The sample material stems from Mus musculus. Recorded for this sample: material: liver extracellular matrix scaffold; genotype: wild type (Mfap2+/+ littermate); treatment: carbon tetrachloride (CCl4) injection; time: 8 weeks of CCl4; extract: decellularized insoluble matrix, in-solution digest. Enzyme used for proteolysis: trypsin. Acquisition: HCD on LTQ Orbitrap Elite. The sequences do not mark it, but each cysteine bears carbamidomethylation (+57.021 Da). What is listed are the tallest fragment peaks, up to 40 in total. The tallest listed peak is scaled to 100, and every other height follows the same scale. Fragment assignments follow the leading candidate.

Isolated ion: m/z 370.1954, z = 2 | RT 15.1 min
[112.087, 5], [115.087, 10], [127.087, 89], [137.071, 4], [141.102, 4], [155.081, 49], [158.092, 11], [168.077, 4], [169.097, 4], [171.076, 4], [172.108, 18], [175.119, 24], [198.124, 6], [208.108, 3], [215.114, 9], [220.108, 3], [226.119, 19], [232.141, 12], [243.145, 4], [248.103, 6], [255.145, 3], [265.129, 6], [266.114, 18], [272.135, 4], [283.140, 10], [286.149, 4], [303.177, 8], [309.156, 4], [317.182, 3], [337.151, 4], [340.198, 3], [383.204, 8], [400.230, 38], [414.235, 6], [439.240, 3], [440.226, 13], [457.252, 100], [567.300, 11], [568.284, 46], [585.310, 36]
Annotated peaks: 175.119 is y1, 232.141 is y2, 303.177 is y3, 400.230 is y4, 457.252 is y5, 585.310 is y6, 155.081 is b2, 283.140 is b3, 158.092 is y1-17, 215.114 is y2-17, 286.149 is y3-17, 383.204 is y4-17, 440.226 is y5-17, 568.284 is y6-17, 137.071 is b2-18, 265.129 is b3-18, 266.114 is b3-17, 127.087 is a2, 255.145 is a3, 141.102 is internal PA-28, 169.097 is internal PA, 198.124 is internal PQ-28, 226.119 is internal PQ, 112.087 is R-17 immonium
Candidate: GPQGPAGR, 0.99
Modified residues: none
Backbone bonds with an ion: 6 of 7
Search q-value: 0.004